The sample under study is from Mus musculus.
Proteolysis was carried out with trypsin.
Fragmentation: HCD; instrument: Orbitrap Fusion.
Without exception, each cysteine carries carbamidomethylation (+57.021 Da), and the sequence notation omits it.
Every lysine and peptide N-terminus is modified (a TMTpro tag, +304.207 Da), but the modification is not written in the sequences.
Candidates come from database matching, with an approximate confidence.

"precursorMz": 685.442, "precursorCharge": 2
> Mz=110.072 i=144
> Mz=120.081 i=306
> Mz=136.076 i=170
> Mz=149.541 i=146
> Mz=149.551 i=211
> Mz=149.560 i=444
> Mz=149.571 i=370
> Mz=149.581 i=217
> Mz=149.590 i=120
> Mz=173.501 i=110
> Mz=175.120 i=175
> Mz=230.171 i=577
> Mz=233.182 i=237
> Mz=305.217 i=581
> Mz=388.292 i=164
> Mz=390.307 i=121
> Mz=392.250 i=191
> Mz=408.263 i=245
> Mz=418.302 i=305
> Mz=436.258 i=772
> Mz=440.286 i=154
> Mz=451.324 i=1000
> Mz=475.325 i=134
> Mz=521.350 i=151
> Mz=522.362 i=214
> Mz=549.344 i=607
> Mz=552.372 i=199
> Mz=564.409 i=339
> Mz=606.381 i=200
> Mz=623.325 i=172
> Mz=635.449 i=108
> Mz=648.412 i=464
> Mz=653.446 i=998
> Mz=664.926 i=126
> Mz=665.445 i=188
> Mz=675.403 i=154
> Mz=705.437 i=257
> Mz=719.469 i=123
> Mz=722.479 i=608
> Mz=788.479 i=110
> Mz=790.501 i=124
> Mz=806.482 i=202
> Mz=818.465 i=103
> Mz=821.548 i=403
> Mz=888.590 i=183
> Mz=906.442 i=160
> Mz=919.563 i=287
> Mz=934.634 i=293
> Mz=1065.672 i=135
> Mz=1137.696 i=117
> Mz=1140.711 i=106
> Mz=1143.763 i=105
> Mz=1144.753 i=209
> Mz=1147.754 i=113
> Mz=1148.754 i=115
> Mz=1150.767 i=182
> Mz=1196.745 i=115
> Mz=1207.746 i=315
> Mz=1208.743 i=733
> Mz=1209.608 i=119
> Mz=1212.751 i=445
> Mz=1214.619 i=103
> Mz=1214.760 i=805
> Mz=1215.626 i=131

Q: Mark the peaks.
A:
  451.324 y1
  564.409 y2
  722.479 y4
  821.548 y5
  934.634 y6
  436.258 b1
  549.344 b2
  648.412 b3
  705.437 b4
  806.482 b5
  919.563 b6
  788.479 b5-H2O
  408.263 a1
  521.350 a2
  305.217 tag ion

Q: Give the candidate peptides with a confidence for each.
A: MIVGTLK
P(correct): 99%
Close rivals: n/a

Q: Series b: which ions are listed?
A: b1, b2, b3, b4, b5 and b6.